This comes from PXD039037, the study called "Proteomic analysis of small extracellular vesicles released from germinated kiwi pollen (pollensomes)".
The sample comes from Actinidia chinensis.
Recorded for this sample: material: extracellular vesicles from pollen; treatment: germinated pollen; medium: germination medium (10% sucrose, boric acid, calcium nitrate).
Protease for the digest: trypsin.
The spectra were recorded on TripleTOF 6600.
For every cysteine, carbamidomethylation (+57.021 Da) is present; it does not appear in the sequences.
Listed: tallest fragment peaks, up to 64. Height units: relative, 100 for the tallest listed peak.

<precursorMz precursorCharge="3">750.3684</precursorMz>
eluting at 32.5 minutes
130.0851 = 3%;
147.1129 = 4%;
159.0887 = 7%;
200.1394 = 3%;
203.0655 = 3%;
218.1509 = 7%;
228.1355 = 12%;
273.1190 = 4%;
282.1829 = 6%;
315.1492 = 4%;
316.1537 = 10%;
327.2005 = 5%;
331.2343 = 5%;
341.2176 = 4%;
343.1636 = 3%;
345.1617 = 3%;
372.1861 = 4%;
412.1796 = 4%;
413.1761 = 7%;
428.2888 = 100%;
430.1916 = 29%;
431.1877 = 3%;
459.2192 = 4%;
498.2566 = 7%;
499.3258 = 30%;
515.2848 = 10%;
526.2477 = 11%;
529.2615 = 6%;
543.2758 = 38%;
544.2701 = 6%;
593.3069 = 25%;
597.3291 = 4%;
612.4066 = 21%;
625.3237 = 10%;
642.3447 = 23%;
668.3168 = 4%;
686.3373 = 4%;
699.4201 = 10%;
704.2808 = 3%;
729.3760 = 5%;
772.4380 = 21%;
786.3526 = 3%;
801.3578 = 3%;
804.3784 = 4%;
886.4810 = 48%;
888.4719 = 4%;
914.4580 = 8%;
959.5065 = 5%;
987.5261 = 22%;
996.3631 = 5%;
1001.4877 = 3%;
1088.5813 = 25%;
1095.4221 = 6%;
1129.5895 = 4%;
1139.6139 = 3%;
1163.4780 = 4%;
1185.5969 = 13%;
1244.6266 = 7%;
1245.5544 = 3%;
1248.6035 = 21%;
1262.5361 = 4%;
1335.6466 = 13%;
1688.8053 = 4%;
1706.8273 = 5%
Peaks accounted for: y1 at 147.1129, y2 at 218.1509, y3 at 331.2343, y4 at 428.2888, y5 at 499.3258, y6 at 612.4066, y7 at 772.4380, y8 at 886.4810, y9 at 987.5261, y10 at 1088.5813, y11 at 1248.6035, y12 at 1335.6466, y12^2 at 668.3168, y15^2 at 804.3784, y16 at 1706.8273, b2 at 203.0655, b3 at 316.1537, b4 at 430.1916, b5 at 543.2758, b6 at 642.3447, b7 at 729.3760, b9 at 914.4580, b10 at 1001.4877, y1-17 at 130.0851, y2-18 at 200.1394, y16-18 at 1688.8053, b4-18 at 412.1796, b5-17 at 526.2477, b6-17 at 625.3237, b12-17 at 1245.5544, a5 at 515.2848, int IN at 228.1355, int SNA at 273.1190, int LAP at 282.1829, int NIV at 327.2005, int INI at 341.2176, int DIN at 343.1636, int CLA at 345.1617, int VSNA at 372.1861
Top candidate: SDINIVSNASCTTNCLAPLAK, 0.99
Chemical formula: C92H157N27O34S2 | Theoretical neutral mass: 2248.0828 Da | Error: +0.3 ppm | Share of listed intensity explained: 78% | Taxon: Actinidia chinensis